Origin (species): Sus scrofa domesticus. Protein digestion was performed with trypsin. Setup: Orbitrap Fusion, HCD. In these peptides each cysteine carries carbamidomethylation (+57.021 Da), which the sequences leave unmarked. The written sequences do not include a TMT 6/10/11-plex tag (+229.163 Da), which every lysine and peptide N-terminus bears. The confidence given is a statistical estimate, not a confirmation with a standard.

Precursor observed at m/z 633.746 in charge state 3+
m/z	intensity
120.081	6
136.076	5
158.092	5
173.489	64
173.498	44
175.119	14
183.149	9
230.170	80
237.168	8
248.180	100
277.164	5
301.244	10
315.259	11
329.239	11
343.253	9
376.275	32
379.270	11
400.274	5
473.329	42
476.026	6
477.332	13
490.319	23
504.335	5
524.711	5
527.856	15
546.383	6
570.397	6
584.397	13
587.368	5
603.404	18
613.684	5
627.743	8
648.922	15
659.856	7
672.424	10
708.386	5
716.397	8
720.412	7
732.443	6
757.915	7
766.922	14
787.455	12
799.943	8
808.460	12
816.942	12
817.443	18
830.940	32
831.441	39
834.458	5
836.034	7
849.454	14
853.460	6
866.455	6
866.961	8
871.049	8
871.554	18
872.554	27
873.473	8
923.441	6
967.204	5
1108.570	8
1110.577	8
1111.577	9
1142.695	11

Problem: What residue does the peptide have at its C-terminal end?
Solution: K, lysine.

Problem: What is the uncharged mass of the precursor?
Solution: 1898.216 Da, from (m/z − 1.00728) × 3.

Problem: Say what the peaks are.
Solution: whole tag 230.17, y1 376.28, y3 490.32, y4 603.40, b8^2 648.92, b6^2 527.86, b7^2 584.40, b5^2 477.33, y9 1142.70, b3^2 379.27, parent-H2O^3 627.74, y5 732.44, b2 400.27

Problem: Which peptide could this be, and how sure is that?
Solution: GIKPVTLELGGK
Certainty: 0.99